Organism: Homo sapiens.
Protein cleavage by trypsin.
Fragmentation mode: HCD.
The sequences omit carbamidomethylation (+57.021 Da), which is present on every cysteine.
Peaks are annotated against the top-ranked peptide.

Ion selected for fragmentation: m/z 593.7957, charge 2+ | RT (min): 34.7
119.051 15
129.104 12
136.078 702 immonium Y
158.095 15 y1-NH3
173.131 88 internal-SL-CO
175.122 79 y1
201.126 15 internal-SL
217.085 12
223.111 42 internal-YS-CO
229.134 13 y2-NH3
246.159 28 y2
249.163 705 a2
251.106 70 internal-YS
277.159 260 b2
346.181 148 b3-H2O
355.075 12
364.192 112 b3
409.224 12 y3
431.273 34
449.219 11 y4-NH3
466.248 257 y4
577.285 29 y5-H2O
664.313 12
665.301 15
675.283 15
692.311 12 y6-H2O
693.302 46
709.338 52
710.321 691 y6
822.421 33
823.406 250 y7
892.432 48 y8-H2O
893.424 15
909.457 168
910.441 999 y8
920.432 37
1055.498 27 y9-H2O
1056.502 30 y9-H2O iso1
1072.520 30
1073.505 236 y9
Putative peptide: IYSLN(deam)EGYAR [99%]
Chemical formula: C53H79N13O18; Calculated mass: 1185.5666 Da; Bonds covered: 8 of 9; From protein: Fructose-1,6-bisphosphatase 1 (FBP1, P09467); Measured neutral mass: 1185.577 Da; Order not shown by the fragments: N5-E6